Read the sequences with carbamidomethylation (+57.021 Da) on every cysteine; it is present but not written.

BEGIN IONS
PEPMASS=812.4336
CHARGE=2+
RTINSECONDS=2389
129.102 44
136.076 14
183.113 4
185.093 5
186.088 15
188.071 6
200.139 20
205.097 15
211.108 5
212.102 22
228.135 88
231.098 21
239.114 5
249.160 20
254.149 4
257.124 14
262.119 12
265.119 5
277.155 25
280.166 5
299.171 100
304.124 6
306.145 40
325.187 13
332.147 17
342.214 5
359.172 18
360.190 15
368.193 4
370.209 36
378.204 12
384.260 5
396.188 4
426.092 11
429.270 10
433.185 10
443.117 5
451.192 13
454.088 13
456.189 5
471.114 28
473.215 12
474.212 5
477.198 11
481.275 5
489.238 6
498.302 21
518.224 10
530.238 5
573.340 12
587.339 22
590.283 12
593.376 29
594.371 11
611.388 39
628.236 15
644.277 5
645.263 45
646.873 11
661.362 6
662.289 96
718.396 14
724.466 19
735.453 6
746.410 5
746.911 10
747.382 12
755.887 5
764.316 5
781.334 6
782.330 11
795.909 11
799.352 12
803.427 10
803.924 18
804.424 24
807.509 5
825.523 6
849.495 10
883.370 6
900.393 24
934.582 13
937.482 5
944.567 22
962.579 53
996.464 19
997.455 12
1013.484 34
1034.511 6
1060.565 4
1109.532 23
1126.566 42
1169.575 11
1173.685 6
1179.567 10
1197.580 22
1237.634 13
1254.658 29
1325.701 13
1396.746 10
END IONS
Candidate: INAAKIITHPNFNGN (secure)
Mods: none; Molecular formula: C72H114N22O21; Calculated monoisotopic mass: 1622.8529 Da; Precursor mass error: -0.1 ppm; Explained intensity: 66%; Cleavages seen: 12 of 14; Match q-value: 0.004; From protein: Trypsin (P00761); Residues: 73-87; Organism: Sus scrofa
Assignments:
y_3 304.124
y_4 451.192
y_6 662.289
y_7 799.352
y_8 900.393
y_9 1013.484
y_10 1126.566
y_11 1254.658
y_12 1325.701
y_13 1396.746
y_14(2+) 755.887
b_2 228.135
b_3 299.171
b_4 370.209
b_5 498.302
b_6 611.388
b_7 724.466
b_8 825.523
b_9 962.579
b_11 1173.685
b_11(2+) 587.339
b_14(2+) 746.410
y_4-H2O 433.185
y_6-NH3 645.263
y_7-NH3 782.330
y_8-NH3 883.370
y_9-NH3 996.464
y_10-NH3 1109.532
y_11-NH3 1237.634
y_14-NH3(2+) 747.382
b_2-NH3 211.108
b_5-NH3 481.275
b_6-H2O 593.376
b_6-NH3 594.371
b_8-H2O 807.509
b_9-H2O 944.567
a_2 200.139
a_4 342.214
a_9 934.582
parent-H2O(2+) 803.427
parent-NH3(2+) 803.924
int. NA 186.088
int. PN 212.102
int. TH 239.114
int. NAA 257.124
int. NF 262.119
int. PNF 359.172
int. AAKI 384.260
int. PNFN 473.215
int. PNFNG 530.238
parent-NH3(2+) M+1 804.424

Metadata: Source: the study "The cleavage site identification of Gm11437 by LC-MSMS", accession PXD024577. The sample material stems from Mus musculus. The study aims to find the cleavage site that produces Famsin, the N-terminal cleavage product of the single-transmembrane protein Gm11437. The N-terminal product was purified from the culture medium of Sf9 insect cells infected with Gm11437-FLAG-His. The protein gel band was digested with different protease combinations and analysed by LC-MS/MS to map its sequence. Recorded for this sample: strain: Sf9 cells; material: purified protein from culture medium (gel band); genotype: expression of mouse Gm11437-FLAG-His; extract: in-gel digestion. The digesting enzyme was chymotrypsin. Acquisition instrument: Q Exactive.